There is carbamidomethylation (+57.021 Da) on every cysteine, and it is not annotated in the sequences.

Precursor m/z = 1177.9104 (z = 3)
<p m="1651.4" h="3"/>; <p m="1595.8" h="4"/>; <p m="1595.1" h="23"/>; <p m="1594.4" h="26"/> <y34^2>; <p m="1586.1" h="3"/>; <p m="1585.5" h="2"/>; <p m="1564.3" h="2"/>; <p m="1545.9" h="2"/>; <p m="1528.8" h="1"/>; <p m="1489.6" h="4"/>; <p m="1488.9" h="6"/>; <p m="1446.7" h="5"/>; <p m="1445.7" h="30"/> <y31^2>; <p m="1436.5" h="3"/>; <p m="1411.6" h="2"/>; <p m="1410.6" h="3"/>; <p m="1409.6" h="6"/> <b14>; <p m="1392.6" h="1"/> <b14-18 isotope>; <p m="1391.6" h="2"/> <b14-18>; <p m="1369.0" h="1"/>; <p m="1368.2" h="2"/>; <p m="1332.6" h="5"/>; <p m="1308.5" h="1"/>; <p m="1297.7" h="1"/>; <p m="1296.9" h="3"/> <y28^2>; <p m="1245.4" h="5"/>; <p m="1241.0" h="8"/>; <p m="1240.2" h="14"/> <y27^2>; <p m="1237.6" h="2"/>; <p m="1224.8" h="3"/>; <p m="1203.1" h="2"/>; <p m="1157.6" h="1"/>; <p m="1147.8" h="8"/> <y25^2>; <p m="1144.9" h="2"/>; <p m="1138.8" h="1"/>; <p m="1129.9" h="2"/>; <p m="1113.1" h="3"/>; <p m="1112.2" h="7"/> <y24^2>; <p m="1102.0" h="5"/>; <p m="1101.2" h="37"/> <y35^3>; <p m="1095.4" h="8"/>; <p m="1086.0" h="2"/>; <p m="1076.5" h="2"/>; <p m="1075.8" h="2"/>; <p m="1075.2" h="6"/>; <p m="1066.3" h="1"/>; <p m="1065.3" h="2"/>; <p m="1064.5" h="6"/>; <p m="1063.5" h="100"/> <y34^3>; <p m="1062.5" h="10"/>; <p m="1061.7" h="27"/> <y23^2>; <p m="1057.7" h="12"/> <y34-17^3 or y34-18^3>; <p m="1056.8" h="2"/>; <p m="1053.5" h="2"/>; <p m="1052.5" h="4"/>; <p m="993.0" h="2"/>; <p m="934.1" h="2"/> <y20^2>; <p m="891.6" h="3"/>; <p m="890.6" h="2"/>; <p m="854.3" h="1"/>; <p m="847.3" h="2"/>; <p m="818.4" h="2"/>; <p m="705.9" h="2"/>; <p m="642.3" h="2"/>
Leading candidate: VMLPNSPEALGQATPGTSSGPGASSGPGGDHSELIVR isolated at M+1 [85%]
PTMs: none | Backbone bonds with an ion: 9 of 36 | Order not shown by the fragments: V1-M2, P4-S6, P7-A9, G11-Q12, P15-T17, S18-R37

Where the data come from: Proteins were digested with trypsin. MS/MS fragmentation: CID. Fragment masses are of low resolution, good to about 0.5 m/z.